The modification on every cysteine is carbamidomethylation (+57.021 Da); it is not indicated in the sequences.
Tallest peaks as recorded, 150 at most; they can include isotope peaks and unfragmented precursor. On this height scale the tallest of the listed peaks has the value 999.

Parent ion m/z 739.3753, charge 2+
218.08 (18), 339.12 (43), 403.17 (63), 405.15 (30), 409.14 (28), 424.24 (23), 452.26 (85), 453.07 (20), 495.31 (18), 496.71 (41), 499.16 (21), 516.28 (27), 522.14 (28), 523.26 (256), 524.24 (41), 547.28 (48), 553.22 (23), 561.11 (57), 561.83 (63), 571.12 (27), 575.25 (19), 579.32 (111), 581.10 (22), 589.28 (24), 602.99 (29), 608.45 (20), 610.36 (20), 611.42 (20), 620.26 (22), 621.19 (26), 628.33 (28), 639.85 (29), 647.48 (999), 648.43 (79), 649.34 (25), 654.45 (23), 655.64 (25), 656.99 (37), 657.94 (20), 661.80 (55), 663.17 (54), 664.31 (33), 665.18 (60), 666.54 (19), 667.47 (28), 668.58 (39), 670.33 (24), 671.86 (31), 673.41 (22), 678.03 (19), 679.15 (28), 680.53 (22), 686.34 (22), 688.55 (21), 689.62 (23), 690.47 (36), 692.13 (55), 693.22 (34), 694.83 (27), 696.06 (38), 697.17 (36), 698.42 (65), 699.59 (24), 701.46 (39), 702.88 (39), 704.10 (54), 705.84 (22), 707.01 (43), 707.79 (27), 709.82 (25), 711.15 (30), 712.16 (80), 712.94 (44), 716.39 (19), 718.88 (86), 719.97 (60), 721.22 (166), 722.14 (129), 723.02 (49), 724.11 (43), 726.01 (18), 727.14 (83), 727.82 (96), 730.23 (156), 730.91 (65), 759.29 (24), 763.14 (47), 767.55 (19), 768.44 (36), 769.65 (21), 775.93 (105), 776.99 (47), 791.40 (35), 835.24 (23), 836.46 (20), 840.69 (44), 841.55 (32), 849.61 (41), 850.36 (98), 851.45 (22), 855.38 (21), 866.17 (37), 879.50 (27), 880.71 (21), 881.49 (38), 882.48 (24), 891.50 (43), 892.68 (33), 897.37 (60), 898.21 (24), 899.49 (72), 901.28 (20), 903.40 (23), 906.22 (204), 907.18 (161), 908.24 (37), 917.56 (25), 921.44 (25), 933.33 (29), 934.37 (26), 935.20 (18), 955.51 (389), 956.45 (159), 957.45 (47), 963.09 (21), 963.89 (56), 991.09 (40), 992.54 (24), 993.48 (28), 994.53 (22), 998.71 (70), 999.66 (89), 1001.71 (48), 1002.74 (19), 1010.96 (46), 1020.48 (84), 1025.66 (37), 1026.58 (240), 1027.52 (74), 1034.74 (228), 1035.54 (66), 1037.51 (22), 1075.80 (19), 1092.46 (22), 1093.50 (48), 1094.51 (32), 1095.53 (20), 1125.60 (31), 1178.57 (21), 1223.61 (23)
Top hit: GGGQSALGSALGLM[Oxidation]SR, probability 99%
Modifications: oxidation on M14
Elemental formula: C59H104N20O22S
Intensity explained: 9%
Cleavages seen: 6 of 15
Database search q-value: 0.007
Peak identities:
y3	409.14
y4	522.14
b7-H2O	553.22
y5	579.32
b8	628.33
precursor-H2O^2	730.23
y8	850.36
y8 13C	851.45
b11-H2O	881.49
b11	899.49
y10	1020.48
y12	1178.57

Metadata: Proteins were proteolysed with trypsin. The fragments were produced by CID. Fragments were measured at unit resolution, so match them within 0.5 m/z.